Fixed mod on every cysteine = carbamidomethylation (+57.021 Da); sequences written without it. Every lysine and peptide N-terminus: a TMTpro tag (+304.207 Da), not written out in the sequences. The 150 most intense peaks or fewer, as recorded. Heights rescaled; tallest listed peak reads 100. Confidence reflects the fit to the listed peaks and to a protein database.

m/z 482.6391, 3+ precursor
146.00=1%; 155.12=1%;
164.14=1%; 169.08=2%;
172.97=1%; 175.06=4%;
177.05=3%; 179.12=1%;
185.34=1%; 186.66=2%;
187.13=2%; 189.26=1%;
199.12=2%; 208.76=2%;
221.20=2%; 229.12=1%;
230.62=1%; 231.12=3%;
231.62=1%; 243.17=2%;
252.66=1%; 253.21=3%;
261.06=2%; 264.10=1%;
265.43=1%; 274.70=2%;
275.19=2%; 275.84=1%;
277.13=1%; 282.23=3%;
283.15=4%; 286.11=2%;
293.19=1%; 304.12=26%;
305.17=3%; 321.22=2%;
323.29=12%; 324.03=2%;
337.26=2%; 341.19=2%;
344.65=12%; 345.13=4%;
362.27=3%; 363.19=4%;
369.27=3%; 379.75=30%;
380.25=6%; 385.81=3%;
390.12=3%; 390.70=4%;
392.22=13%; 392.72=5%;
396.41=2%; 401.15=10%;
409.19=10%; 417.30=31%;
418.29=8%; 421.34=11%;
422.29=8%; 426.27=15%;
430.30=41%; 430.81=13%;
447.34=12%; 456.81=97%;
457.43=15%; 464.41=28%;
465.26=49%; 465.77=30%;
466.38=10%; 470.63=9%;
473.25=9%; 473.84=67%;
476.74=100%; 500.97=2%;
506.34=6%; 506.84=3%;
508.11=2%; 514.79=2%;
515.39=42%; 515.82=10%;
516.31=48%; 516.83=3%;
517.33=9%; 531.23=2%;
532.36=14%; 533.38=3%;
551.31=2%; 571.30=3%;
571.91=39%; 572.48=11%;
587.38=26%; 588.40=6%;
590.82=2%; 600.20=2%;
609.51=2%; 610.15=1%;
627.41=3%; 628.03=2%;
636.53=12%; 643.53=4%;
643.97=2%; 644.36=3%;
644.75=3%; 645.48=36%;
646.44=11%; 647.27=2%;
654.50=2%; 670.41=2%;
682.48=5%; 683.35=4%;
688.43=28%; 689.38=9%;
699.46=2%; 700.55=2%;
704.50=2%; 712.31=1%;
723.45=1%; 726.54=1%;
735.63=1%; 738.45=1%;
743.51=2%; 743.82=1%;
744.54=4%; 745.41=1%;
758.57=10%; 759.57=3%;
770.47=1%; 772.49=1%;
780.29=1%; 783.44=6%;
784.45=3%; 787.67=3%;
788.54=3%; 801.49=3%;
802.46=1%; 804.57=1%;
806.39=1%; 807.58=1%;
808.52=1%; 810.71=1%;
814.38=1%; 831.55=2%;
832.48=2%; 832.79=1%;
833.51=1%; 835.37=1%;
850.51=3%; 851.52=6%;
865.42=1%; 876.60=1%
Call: VGALLTAVLER
Match probability: 0.99
Chemical formula: C59[13C]7H117N15[15N]2O18
Monoisotopic mass: 1444.8938 Da
Precursor mass error: +1.2 ppm
Intensity explained: 58%
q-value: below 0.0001
Protein match: chorismate mutase (KY5_1659c, A0A291Q5B9)
Protein positions: 24-34
Organism: Streptomyces formicae
Neutral mass: 1444.895 Da
Residues the ladder does not order: V1-A3
Annotated peaks:
- parent-18^3, 476.74
- b7-18^2, 456.81
- y4, 516.31
- b8^2, 515.39
- b6^2, 430.30
- b9^2, 571.91
- b4, 645.48
- y3, 417.30
- b5^2, 379.75
- b7^2, 465.77
- y6, 688.43
- y2, 304.12
- y5, 587.38
- b3, 532.36
- y7-18^2, 392.22
- y6^2, 344.65
- b10^2, 636.53
- b6-18^2, 421.34
- b4 isotope, 646.44
- y7^2, 401.15
- b5, 758.57
- y6 isotope, 689.38
- y3 isotope, 418.29
- y5 isotope, 588.40
- y1, 175.06
- b5 isotope, 759.57
- y7, 801.49
- b3 isotope, 533.38
- y7 isotope, 802.46

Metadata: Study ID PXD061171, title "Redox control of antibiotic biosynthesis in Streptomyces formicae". Sample: Streptomyces formicae. Digestion was done with trypsin. Which instrument and fragmentation? Orbitrap Eclipse and CID. Fragment m/z values are accurate only to about 0.5.